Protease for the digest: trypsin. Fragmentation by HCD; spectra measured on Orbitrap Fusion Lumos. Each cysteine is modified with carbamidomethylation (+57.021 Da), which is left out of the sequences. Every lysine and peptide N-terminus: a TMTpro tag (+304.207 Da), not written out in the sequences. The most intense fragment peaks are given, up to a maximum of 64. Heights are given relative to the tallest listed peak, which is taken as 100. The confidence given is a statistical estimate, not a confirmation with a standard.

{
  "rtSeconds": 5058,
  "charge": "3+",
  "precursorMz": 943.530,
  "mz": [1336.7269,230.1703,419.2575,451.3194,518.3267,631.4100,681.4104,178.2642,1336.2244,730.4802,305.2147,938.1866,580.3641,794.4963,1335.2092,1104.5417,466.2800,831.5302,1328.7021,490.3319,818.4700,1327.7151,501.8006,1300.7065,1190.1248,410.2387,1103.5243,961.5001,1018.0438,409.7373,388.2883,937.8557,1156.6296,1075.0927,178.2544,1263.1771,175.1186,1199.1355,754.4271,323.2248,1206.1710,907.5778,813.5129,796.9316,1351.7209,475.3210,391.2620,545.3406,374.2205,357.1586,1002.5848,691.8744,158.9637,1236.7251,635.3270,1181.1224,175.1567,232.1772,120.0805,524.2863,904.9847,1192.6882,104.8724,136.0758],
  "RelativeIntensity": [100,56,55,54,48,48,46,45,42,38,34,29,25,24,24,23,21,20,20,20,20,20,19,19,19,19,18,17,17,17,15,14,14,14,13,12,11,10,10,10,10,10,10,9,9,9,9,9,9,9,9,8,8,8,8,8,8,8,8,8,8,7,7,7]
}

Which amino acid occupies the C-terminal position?
The residue is lysine (K).

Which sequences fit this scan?
NVLVTLYERDEGNNLLTEK
Posterior probability: 0.99

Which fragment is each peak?
451.3194	y1
580.3641	y2
681.4104	y3
794.4963	y4
907.5778	y5
1192.6882	y8
796.9316	y11²⁺
419.2575	b1
518.3267	b2
631.4100	b3
730.4802	b4
831.5302	b5
1236.7251	b8
754.4271	b10²⁺
961.5001	b14²⁺
1018.0438	b15²⁺
813.5129	b5-H2O
1181.1224	b18-NH3²⁺
391.2620	a1
490.3319	a2
937.8557	prec-NH3³⁺
136.0758	imm(Y)
305.2147	tag ion
938.1866	prec-NH3³⁺ 13C

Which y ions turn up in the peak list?
y1, y2, y3, y4, y5, y8 and y11.

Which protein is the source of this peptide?
SPARC (Sparc, P07214), residues 172 to 190.